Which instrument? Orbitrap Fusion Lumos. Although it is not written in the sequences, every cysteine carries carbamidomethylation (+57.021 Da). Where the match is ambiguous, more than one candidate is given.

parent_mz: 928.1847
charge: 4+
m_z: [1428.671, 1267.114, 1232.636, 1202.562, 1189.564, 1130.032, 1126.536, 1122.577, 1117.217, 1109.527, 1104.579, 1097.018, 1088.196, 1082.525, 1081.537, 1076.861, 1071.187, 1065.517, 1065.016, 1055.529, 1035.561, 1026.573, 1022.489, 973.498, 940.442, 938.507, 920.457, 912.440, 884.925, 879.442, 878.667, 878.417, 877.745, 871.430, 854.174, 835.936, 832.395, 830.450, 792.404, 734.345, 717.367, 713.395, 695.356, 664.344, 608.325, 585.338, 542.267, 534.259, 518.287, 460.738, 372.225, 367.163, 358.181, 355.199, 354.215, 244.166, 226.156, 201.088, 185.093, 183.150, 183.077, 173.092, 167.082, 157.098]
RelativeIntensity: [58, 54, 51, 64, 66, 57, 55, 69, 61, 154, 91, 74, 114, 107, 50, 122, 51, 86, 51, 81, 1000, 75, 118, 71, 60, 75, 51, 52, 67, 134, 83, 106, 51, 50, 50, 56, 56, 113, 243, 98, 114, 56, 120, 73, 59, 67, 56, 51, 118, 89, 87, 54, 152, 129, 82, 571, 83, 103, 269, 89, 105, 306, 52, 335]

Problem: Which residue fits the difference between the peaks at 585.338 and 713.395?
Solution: Here the gap is 128.057, a match for glutamine (Q) with its residue mass of 128.059.

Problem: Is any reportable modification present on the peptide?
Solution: Reportable modification: yes; oxidation on M7, oxidation on M13 and phosphorylation on S23.

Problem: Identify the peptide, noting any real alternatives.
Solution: EAPSPLM[+15.9949]IHSPQM[+15.9949]SQFQSLTHQS[+79.9663]PPQQNVQPK
Probability correct: 0.95

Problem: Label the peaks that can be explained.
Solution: 1035.561 (y9), 244.166 (y2), 157.098 (internal PS-28), 173.092 (a2), 185.093 (internal PS), 358.181 (internal PLM[+15.9949]), 355.199 (y3-17), 695.356 (internal PLM[+15.9949]IHS), 1022.489 (y17(2+)), 518.287 (y9(2+)), 183.077 (b2-18), 201.088 (b2), 734.345 (y12(2+)), 1104.579 (y10-98), 372.225 (y3), 226.156 (y2-18), 354.215 (y3-18), 938.507 (y8), 664.344 (internal PPQQNV), 973.498 (y17-98(2+)), 585.338 (y5), 884.925 (y15(2+)), 1202.562 (y10), 940.442 (y16-17(2+)), 608.325 (internal PLM[+15.9949]IH), 1130.032 (y19(2+)), 835.936 (y15-98(2+)), 713.395 (y6), 542.267 (internal PSPLM[+15.9949]), 1267.114 (y22-98(2+)), 367.163 (b4-18), 167.082 (internal PS-18), 877.745 (y22(3+)), 1232.636 (y11-98)

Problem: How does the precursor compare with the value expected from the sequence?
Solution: Theory gives m/z 928.1839; the error is then +0.8 ppm.

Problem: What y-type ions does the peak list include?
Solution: y2, y3, y5, y6, y8, y9, y10, y12, y15, y17, y19 and y22.

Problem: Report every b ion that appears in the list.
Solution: b2.